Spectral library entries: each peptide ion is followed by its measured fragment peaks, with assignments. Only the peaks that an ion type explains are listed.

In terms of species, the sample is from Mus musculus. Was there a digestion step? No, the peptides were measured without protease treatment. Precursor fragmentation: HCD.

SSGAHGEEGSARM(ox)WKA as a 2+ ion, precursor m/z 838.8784
[102.055, 2] = imm E
[110.072, 12] = imm H
[214.082, 3] = b3-H2O
[218.150, 5] = y2
[232.093, 3] = b3
[303.131, 1] = b4
[403.147, 1] = EEGS internal
[412.194, 11] = a5
[422.178, 2] = b5-H2O
[440.189, 17] = b5
[497.210, 5] = b6
[626.253, 7] = b7
[655.816, 8] = y12-CH4SO^2
[687.815, 15] = y12^2
[691.335, 2] = y13-CH4SO^2
[719.845, 3] = y14-CH4SO^2
[723.333, 2] = y13^2
[730.303, 4] = b14^2
[751.845, 5] = y14^2
[755.295, 6] = b8
[785.344, 2] = b15-H2O^2
[785.845, 2] = b15-NH3^2
[794.352, 20] = b15^2
[806.877, 100] = precursor-CH4SO^2
[812.318, 1] = b9
[829.870, 15] = precursor-H2O^2
[858.457, 4] = y8-CH4SO
[922.457, 5] = y8
[987.501, 3] = y9-CH4SO
[1051.499, 4] = y9
[1116.542, 2] = y10-CH4SO
[1173.565, 11] = y11-CH4SO
[1180.541, 2] = y10
[1237.563, 13] = y11
[1310.625, 2] = y12-CH4SO
[1374.625, 2] = y12
P(correct): 0.98

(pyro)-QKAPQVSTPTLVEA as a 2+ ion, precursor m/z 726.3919
[102.055, 5] = imm E
[201.087, 100] = y2-H2O
[219.098, 16] = y2
[240.134, 8] = b2
[294.181, 6] = PTL-H2O internal
[311.171, 10] = b3
[312.192, 7] = PTL internal
[318.166, 7] = y3
[325.187, 9] = PQV internal
[411.260, 6] = PTLV internal
[412.219, 16] = b8^2
[502.264, 10] = b10-H2O^2
[536.283, 8] = b5
[558.806, 6] = b11-H2O^2
[629.351, 7] = y6
[635.352, 23] = b6
[722.383, 5] = b7
[823.431, 13] = b8
[1003.521, 18] = b10-H2O
[1021.532, 10] = b10
[1116.606, 6] = b11-H2O
[1134.616, 17] = b11
[1233.685, 5] = b12
P(correct): 0.99

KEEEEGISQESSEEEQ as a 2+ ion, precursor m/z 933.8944
[101.071, 6] = imm Q
[102.055, 10] = imm E
[130.050, 38] = y1-NH3
[147.076, 100] = y1
[216.098, 7] = SQ internal
[217.082, 9] = ES internal
[240.134, 10] = b2-H2O
[258.108, 70] = y2-H2O
[258.145, 8] = b2
[259.093, 23] = y2-NH3
[276.119, 31] = y2
[345.141, 8] = SQE internal
[346.124, 7] = SEE internal
[387.151, 18] = y3-H2O
[387.188, 8] = b3
[388.135, 7] = y3-NH3
[405.162, 14] = y3
[433.157, 7] = ESSE internal
[475.167, 12] = SEEE internal
[534.205, 8] = y4
[621.238, 7] = y5
[645.274, 15] = b5
[702.295, 7] = b6
[708.268, 12] = y6
[787.383, 9] = a7
[797.367, 9] = b7-H2O
[815.378, 66] = b7
[837.311, 7] = y7
[884.400, 6] = b8-H2O
[902.409, 16] = b8
[1030.469, 18] = b9
[1052.402, 15] = y9
[1159.511, 22] = b10
[1246.544, 15] = b11
[1333.575, 9] = b12
[1462.620, 16] = b13
[1591.662, 22] = b14
[1720.706, 19] = b15
P(correct): 0.99